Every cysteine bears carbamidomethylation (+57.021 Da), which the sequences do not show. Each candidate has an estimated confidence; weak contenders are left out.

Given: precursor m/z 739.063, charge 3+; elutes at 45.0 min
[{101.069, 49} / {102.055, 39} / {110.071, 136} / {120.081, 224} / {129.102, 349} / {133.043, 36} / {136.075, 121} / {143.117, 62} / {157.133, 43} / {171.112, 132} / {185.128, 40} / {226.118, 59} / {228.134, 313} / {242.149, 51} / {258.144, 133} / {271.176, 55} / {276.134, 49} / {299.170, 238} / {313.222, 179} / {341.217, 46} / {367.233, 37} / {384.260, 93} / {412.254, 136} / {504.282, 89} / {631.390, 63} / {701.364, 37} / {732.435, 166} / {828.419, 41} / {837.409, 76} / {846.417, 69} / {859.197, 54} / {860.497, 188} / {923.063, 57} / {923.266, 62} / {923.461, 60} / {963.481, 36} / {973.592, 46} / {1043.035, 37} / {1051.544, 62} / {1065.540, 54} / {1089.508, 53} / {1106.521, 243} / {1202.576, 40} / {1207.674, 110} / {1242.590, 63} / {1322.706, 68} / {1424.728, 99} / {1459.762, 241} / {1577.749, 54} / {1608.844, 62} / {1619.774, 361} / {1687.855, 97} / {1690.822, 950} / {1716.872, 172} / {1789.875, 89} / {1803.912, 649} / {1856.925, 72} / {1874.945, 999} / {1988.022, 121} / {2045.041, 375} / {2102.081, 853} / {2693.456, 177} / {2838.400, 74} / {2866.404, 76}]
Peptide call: IGGLAIACHDSFIQTSQKRI (99%)
Formula: C96H159N29O29S
Monoisotopic mass: 2214.1579 Da
Explained intensity: 74%
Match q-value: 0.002
Source protein: Protein S100-A11 (S100a11, P50543)
Protein positions: 79-98
Observed mass: 2214.167 Da
Residues whose order the peaks leave open: S11-F12, S16-I20
Ion assignments: 101.069 immonium Q; 110.071 immonium H; 120.081 immonium F; 133.043 immonium C(cam); 143.117 a2+; 157.133 internal-LA-CO; 171.112 b2+; 185.128 internal-LA; 228.134 b3+; 242.149 internal-IQ; 271.176 y2-NH3+; 299.170 internal-GGLA; 313.222 a4+; 341.217 b4+; 384.260 a5+; 412.254 b5+; 631.390 y5+; 701.364 y19+++; 732.435 y6+; 837.409 y14-NH3++; 860.497 y7+; 1043.035 y19-NH3++; 1051.544 y19++; 1207.674 y10+; 1242.590 b12+; 1322.706 y11+; 1459.762 y12+; 1619.774 y13+; 1690.822 y14+; 1803.912 y15+; 1856.925 y16-H2O+; 1874.945 y16+; 1988.022 y17+; 2045.041 y18+; 2102.081 y19+

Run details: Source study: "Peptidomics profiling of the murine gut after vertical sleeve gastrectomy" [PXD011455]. The analysed material came from Mus musculus. Sample conditions: extract: 80% acetonitrile supernatant, HLB solid phase extraction, reduced and alkylated peptides. The analysis was done without digesting the sample with a protease. Data were collected on Q Exactive.